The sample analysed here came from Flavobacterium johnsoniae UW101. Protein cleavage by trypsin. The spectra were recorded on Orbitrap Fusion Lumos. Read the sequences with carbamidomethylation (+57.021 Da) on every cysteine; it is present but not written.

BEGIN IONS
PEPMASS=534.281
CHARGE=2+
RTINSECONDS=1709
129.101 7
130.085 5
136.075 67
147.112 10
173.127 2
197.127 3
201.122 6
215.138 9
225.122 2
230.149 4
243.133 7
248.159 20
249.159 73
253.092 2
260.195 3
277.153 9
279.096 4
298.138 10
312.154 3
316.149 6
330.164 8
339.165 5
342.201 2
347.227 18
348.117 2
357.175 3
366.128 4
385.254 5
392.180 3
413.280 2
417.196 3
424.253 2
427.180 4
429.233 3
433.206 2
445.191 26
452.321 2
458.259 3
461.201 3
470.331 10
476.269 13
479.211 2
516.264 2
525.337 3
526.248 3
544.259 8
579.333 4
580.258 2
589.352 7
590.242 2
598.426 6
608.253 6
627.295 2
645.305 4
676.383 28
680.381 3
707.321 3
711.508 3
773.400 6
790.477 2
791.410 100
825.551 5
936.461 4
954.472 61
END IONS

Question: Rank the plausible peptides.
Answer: IYDSLEVTK (high, 99%)

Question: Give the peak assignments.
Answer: 147.112 -> y1; 248.159 -> y2; 347.227 -> y3; 476.269 -> y4; 589.352 -> y5; 676.383 -> y6; 791.410 -> y7; 954.472 -> y8; 277.153 -> b2; 392.180 -> b3; 479.211 -> b4; 129.101 -> y1-H2O; 130.085 -> y1-NH3; 230.149 -> y2-H2O; 458.259 -> y4-H2O; 773.400 -> y7-H2O; 936.461 -> y8-H2O; 461.201 -> b4-H2O; 249.159 -> a2; 173.127 -> int(SL-CO); 201.122 -> int(SL); 215.138 -> int(LE-CO); 225.122 -> int(LE-H2O); 243.133 -> int(LE); 279.096 -> int(YD); 298.138 -> int(DSL-H2O); 312.154 -> int(SLE-H2O); 316.149 -> int(DSL); 330.164 -> int(SLE); 342.201 -> int(LEV); 348.117 -> int(YDS-H2O); 366.128 -> int(YDS); 429.233 -> int(SLEV); 445.191 -> int(DSLE); 136.075 -> Y immonium

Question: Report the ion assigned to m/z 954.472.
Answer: m/z 954.472 = y8; the last 8 residues (YDSLEVTK), charge 1+.